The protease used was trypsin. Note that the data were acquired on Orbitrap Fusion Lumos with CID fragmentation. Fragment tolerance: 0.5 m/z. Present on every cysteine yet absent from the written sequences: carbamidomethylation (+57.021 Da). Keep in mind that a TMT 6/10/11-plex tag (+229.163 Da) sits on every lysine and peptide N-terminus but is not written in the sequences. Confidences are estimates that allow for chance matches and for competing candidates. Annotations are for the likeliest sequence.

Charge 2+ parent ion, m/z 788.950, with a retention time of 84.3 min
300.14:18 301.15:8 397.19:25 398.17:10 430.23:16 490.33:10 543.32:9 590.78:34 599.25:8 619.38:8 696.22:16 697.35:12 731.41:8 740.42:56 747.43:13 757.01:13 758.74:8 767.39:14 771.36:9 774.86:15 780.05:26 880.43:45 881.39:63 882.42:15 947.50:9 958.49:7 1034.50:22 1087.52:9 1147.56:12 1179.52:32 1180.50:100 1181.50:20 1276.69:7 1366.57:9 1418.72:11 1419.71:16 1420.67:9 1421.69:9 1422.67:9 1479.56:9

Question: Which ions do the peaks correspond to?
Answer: y2 490.33, y3 619.38, y4 747.43, y6 947.50, y7 1034.50, y8 1147.56, y9 1276.69, b1 301.15, b2 430.23, b3 543.32, b7 958.49, b8 1087.52, precursor-H2O++ 780.05

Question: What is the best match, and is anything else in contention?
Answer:
#1 AEISSIQENK - 99%

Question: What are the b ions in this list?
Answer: b1, b2, b3, b7 and b8.